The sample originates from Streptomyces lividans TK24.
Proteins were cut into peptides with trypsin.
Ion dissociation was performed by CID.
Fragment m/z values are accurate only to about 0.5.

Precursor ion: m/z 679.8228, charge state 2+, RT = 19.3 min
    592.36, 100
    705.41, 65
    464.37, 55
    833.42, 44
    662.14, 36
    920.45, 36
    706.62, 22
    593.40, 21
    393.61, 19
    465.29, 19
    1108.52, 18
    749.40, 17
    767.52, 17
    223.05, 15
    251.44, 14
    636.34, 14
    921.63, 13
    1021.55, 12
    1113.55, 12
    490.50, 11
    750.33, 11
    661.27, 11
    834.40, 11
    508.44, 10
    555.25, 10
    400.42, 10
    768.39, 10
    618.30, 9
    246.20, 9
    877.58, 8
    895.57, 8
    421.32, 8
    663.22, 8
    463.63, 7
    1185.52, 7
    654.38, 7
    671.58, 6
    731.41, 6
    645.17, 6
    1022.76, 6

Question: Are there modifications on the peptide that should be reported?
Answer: Yes: oxidation on M10.

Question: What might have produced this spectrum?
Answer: SYSTSQIQAM[+15.9949]AR
Posterior probability: 0.99
Also possible: nothing close

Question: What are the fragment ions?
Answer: y2 (246.20) | y4 (464.37) | y5 (592.36) | y6 (705.41) | y7 (833.42) | y8 (920.45) | y9 (1021.55) | y10 (1108.52) | y10++ (555.25) | b6 (654.38) | b7 (767.52) | b8 (895.57) | b10 (1113.55) | b4-H2O (421.32) | b5-H2O (508.44) | b7-H2O (749.40) | b8-H2O (877.58) | a2 (223.05) | b6-H2O or y11++ (636.34) | y4 isotope (465.29) | y5 isotope (593.40) | b7 isotope (768.39) | y7 isotope (834.40) | y8 isotope (921.63)